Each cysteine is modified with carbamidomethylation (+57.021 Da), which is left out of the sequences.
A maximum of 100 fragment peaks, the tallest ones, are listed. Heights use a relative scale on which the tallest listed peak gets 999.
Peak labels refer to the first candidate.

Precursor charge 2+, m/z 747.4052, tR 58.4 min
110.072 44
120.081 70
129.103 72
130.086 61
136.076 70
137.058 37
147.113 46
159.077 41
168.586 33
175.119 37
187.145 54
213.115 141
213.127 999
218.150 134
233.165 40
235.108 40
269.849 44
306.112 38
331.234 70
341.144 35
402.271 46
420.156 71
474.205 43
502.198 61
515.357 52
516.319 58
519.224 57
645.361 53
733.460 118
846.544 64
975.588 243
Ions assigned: 147.11 (y1 +K) | 218.15 (y2 +A) | 331.23 (y3 +I) | 402.27 (y4 +A) | 515.36 (y5 +L) | 733.46 (y7 +AF) | 846.54 (y8 +L) | 975.59 (y9 +E) | 159.08 (b2 +TG) | 306.11 (b3 +M[Oxidation]) | 420.16 (b4 +N) | 519.22 (b5 +V) | 129.10 (y1-H2O) | 130.09 (y1-NH3) | 502.20 (b5-NH3) | 120.08 (Imm-F)
Best candidate: TGM[Oxidation]NVELAFLAIAK (confidence 99%)
Mods: oxidation on M3 | Calculated monoisotopic mass: 1492.7960 Da | Precursor error: -0.1 ppm | Matched intensity: 42% | Bond coverage: 11 of 13 | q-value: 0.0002 | From protein: Ras-related protein Rab-37 (RAB37, Q96AX2) | Residues: 176-189 | Organism: Homo sapiens

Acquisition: Experimental condition: material: SDS-PAGE gel band of immunoprecipitate; treatment: immunoprecipitation with monoclonal antibody; extract: antibody pull-down, in-gel digest. The digesting enzyme was trypsin. How were the ions fragmented? By HCD.